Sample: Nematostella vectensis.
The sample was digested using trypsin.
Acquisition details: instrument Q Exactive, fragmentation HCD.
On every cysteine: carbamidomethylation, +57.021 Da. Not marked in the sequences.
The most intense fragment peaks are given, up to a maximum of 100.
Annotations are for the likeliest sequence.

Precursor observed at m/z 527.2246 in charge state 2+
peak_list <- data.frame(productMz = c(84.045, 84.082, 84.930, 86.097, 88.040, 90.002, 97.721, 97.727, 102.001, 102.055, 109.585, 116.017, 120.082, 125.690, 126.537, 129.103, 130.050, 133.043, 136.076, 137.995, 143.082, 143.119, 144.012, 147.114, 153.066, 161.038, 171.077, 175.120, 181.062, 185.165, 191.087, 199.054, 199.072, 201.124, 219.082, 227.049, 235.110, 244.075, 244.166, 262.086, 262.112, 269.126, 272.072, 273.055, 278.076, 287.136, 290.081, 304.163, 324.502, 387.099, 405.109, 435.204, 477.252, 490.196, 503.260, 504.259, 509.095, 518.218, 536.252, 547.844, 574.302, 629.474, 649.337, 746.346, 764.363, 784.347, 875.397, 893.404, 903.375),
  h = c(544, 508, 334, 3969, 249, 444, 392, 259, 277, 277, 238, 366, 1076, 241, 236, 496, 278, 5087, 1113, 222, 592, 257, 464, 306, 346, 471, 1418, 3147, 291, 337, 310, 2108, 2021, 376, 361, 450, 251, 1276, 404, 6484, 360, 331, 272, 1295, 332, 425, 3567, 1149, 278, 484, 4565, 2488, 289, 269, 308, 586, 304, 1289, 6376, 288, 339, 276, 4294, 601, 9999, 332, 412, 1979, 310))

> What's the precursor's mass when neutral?
The m/z less the proton mass (1.00728), all multiplied by 2, is 1052.435 Da.

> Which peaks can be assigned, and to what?
84.045 = immonium E-H2O, 86.097 = immonium L/I, 88.040 = immonium D, 102.055 = immonium E, 133.043 = a1, 175.120 = y1, 262.086 = a2, 272.072 = b2-H2O, 287.136 = y2-NH3, 290.081 = b2, 304.163 = y2, 387.099 = b3-H2O, 405.109 = b3, 435.204 = y3, 518.218 = parent-H2O++, 536.252 = y4, 649.337 = y5, 746.346 = y6-H2O, 764.363 = y6, 875.397 = y7-H2O, 893.404 = y7

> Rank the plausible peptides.
  CEDLTMER - almost certain

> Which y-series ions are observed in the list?
y1, y2, y3, y4, y5, y6 and y7.

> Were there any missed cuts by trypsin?
Count: 0.

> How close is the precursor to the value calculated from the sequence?
Compared with the calculated m/z (527.2206), the error amounts to +7.6 ppm.